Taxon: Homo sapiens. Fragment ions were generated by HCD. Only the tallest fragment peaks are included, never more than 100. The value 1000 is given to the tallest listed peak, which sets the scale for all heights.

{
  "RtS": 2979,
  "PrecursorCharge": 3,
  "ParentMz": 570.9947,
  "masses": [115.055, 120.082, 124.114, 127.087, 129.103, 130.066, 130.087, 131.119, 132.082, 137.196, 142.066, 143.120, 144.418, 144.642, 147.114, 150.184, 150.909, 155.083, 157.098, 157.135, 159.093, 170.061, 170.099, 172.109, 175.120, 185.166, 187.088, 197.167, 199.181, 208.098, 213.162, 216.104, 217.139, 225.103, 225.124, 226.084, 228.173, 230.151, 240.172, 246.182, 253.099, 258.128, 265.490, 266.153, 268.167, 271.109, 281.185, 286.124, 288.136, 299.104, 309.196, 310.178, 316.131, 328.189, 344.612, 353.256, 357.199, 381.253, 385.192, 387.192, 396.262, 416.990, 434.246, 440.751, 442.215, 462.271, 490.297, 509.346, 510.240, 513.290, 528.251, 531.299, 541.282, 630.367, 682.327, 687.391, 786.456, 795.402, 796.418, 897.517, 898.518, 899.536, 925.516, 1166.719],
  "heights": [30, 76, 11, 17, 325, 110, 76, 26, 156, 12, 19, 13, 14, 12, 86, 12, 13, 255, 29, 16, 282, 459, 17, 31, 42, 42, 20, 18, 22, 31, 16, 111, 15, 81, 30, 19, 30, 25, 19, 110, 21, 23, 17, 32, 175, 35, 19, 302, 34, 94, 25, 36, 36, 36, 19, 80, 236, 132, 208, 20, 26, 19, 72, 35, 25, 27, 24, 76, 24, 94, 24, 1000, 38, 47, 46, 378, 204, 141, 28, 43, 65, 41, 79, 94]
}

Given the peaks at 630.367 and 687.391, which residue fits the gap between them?
The difference is 57.024, which corresponds to glycine (G), residue mass 57.021.

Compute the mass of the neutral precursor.
1709.962 Da, the result of (m/z minus 1.00728) times 3.

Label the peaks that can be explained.
147.114,y1 +K
246.182,y2 +V
434.246,y4 +GM
531.299,y5 +P
266.153,y5^2
630.367,y6 +V
687.391,y7 +G
786.456,y8 +V
899.536,y9 +L
316.131,b2 +WE
925.516,b8
129.103,y1-H2O
130.087,y1-NH3
228.173,y2-H2O
528.251,b4-NH3
682.327,b6-NH3
795.402,b7-NH3
288.136,a2
268.167,PGL internal
286.124,PGM internal
381.253,PGLL internal
385.192,VPGM internal
396.262,KPGL internal
159.093,immonium W

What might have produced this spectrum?
WETKPGLLVGVPGMVK [firm, 99%]